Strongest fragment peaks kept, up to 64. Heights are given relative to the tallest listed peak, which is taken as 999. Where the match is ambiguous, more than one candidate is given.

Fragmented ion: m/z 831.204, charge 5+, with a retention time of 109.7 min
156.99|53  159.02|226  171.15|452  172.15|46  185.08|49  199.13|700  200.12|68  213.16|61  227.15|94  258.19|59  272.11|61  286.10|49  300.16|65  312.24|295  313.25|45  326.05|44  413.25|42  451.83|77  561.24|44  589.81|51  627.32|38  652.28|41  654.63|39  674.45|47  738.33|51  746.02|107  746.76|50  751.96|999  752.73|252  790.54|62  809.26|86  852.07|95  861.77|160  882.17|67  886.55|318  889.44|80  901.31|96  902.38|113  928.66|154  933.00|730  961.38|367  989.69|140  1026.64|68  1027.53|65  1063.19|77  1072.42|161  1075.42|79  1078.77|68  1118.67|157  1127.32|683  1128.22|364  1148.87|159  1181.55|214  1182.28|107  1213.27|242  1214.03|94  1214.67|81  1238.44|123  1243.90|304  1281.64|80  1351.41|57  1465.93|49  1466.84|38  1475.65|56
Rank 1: VVLLWVNNHFNDFEGDPAMTRFLEEFENNLEREK (firm)
Mods: none | Chemical formula: C187H275N49O57S | Intensity explained: 49% | Protein match: Rap guanine nucleotide exchange factor 2 (Rapgef2, Q8CHG7) | Protein's organism: Mus musculus | Neutral mass: 4150.984 Da
Peak identities: W immonium = 159.02 | a2 = 171.15 | b2 = 199.13 | y2-H2O = 258.19 | b3 = 312.24 | y7^2 = 451.83 | y4 = 561.24 | y9^2 = 589.81 | y5 = 674.45 | y18^3 = 751.96 | y20^3 = 809.26 | y21^3 = 852.07 | y22^3 = 901.31 | y7 = 902.38 | y26^3 = 1072.42 | b9 = 1075.42 | y17^2 = 1078.77 | y18^2 = 1127.32 | y29^3 = 1181.55 | y20^2 = 1213.27 | y22^2 = 1351.41 | y24^2 = 1465.93

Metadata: The origin of the sample is Mus musculus. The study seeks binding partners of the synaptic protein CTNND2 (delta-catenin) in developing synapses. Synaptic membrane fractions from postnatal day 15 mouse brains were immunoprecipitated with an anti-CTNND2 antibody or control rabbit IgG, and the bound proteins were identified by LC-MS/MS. Conditions of this sample: strain: Swiss; material: brain synaptic membrane fraction; time: postnatal day 15. The protein sample was treated with trypsin for digestion. Instrument = Orbitrap Fusion; fragmentation = HCD. Expect fragment mass errors of up to 0.5 m/z.